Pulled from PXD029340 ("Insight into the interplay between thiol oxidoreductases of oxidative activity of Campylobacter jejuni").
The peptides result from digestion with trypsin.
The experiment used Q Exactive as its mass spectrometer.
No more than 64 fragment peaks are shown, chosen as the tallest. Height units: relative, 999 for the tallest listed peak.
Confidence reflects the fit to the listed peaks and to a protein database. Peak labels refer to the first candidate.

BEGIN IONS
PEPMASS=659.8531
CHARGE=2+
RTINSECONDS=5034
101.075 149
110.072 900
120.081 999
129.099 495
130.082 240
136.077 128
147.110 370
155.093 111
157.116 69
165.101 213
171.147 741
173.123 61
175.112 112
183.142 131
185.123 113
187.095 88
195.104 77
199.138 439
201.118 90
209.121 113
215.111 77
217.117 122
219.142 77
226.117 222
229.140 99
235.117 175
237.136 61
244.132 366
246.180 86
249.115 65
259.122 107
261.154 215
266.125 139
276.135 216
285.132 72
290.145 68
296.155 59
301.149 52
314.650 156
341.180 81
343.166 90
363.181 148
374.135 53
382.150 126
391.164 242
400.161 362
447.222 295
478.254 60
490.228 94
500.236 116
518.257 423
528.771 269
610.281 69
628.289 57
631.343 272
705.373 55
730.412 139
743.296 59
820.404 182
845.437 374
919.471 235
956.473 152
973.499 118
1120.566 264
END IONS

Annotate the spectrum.
- y2+ +NK, 261.154
- y4+ +GE, 447.222
- y5+ +A, 518.257
- y6+ +I, 631.343
- y7+ +V, 730.412
- y8+ +D, 845.437
- y9+ +Q, 973.499
- y10+ +F, 1120.566
- y2-NH3+, 244.132
- y9-NH3+, 956.473
- a2+, 171.147
- int. FQD, 391.164
- int. VFQD, 490.228
- F immonium, 120.081

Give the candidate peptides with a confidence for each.
VVFQDVIAGENK, probability 99%
Probably mixed in: DFHVDEQTTVK, 2+, precursor 659.82. Ions: y2+ 246.180, b3+ 400.161, b6+ 743.296, y7+ 820.404, y8+ 919.471